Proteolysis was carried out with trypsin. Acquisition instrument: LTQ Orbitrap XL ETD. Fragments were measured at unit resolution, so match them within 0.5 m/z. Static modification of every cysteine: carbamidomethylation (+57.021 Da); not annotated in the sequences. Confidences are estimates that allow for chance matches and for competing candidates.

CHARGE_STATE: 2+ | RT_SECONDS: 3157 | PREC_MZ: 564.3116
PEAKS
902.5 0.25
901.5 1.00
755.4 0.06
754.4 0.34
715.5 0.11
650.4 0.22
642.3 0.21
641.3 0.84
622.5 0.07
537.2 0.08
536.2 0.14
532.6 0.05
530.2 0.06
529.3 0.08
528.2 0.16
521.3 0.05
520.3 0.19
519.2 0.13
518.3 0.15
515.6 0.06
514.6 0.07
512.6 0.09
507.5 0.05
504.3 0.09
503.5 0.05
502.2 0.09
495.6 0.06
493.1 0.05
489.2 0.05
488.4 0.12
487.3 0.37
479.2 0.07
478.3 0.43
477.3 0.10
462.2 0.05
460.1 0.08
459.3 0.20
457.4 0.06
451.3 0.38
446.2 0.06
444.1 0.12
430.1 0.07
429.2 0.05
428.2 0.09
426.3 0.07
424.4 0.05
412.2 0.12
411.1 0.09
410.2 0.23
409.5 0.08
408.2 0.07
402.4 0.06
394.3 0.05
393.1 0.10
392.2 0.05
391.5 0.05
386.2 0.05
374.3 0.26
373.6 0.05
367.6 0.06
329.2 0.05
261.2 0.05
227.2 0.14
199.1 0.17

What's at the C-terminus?
K = lysine.

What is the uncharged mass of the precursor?
M = (m/z − 1.00728) × 2 = 1126.609 Da.

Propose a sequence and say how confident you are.
1) LIFLYPM[+15.9949]SK (confident)

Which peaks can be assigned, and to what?
a2 at 199.1, b2 at 227.2, b3 at 374.3, y7 2+ at 451.3, a4 at 459.3, y4 at 478.3, y4 13C at 479.2, b4 at 487.3, b4 13C at 488.4, y5 at 641.3, y5 13C at 642.3, b5 at 650.4, y6 at 754.4, y6 13C at 755.4, y7 at 901.5, y7 13C at 902.5

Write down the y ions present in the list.
y4, y5, y6 and y7.

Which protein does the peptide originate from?
Amidinotransferase (TCDM_02841, V5B5E2), residues 105 to 113.